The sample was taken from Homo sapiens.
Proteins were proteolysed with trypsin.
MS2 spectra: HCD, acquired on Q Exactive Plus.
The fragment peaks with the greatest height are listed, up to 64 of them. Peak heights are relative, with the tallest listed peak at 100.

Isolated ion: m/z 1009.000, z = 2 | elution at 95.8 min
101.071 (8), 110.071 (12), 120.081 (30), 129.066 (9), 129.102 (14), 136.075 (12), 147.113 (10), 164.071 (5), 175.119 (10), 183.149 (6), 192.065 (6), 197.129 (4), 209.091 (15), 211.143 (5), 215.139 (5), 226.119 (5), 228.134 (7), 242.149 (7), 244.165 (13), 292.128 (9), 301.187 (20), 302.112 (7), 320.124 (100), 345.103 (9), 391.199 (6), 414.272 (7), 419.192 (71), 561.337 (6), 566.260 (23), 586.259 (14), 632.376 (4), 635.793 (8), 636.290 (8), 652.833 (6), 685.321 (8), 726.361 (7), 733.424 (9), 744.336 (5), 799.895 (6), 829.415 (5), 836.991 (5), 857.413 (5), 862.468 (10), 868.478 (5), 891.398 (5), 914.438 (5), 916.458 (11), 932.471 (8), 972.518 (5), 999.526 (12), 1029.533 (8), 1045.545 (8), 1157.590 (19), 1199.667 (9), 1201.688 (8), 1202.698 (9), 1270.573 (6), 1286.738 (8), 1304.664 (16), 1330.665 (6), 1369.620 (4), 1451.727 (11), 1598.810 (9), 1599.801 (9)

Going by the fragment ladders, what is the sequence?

The neutral mass is 2015.985 Da for the 2+ precursor at m/z 1009.000.

Beginning at water plus a proton (19.018), read the y ions from the C-terminus:
y1 147.113: +128.095 = K
y2 244.165: +97.052 = P
y3 301.187: +57.022 = G
y4 414.272: +113.085 = L/I
y5 561.337: +147.065 = F
y6 632.376: +71.039 = A
y7 733.424: +101.048 = T
y8 862.468: +129.044 = E
y9 999.526: +137.058 = H
y11 1157.590: +158.064 = a mass that would fit A + S, or G + T
y12 1304.664: +147.074 = F
y13 1451.727: +147.063 = F
y14 1598.810: +147.083 = F
Between the last y ion and the whole peptide (MH+): 418.18 = a gap, not read here

For the b series, read from the N-terminus and start from a proton (1.007):
b1 192.065: +191.058 = Y with the terminal +27.99
b2 320.124: +128.059 = Q
b3 419.192: +99.068 = V
b4 566.260: +147.068 = F

That gives (+27.99)-YQVFFF[gap 158.064]HETAFLGPK; these steps do not settle the rest. I and L are not distinguished.

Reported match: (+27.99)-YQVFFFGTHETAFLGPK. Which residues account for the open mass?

Gap 158.064 -> GT (158.069)
Its calculated mass is 2015.978 Da, and the precursor gives 2015.985.

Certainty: 90%
Explained peaks:
imm(Q)	101.071
imm(H)	110.071
imm(F)	120.081
y1-18	129.102
imm(Y)	136.075
y1	147.113
a1	164.071
b1	192.065
QV internal	228.134
y2	244.165
a2	292.128
y3	301.187
b2-18	302.112
b2	320.124
a3	391.199
y4	414.272
b3	419.192
y5	561.337
b4	566.260
y6	632.376
y12^2	652.833
y13^2	726.361
y7	733.424
y14^2	799.895
y8	862.468
y9	999.526
y11	1157.590
y12	1304.664
y13	1451.727
y14	1598.810
y14 isotope	1599.801